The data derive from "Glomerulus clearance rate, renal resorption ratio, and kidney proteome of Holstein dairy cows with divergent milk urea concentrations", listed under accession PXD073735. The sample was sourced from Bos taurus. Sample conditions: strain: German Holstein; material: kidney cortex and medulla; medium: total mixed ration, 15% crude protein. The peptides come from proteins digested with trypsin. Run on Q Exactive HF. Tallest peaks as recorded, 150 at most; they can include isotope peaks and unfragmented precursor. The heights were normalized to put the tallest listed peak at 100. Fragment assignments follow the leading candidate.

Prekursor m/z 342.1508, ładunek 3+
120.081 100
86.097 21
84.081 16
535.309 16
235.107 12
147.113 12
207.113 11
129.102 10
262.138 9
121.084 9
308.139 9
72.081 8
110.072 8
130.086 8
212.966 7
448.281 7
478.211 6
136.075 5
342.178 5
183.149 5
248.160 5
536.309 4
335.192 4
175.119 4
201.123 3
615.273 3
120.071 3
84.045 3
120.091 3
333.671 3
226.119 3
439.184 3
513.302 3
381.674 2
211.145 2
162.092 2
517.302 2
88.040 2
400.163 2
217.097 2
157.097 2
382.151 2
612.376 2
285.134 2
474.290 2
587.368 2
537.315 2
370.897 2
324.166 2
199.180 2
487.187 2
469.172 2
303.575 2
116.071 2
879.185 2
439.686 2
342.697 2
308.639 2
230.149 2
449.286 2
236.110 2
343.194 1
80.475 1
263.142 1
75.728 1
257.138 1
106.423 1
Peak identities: y(1) (147.113); y(2) (262.138); y(4) (478.211); y(5) (615.273); y(5)²⁺ (308.139); y(6)²⁺ (381.674); y(7)²⁺ (439.184); b(6)²⁺ (382.151); y(1)-H2O (129.102); y(1)-NH3 (130.086); a(2) (235.107); FH-CO internal (257.138); FH internal (285.134); DFH internal (400.163); imm(E-H2O) (84.045); imm(K-NH3) (84.081); imm(D) (88.040); imm(H) (110.072); imm(F) (120.081); imm(F) isotope (121.084); a(2) isotope (236.110); y(2) isotope (263.142); y(5)²⁺ isotope (308.639); y(7)²⁺ isotope (439.686)
Match: FDFHSEDK
Probability: 99%
PTMs: none; Precursor mass error: +0.8 ppm; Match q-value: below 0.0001; From protein: Complement component C7 (C7, Q29RQ1); Order taken from the database: S5-E6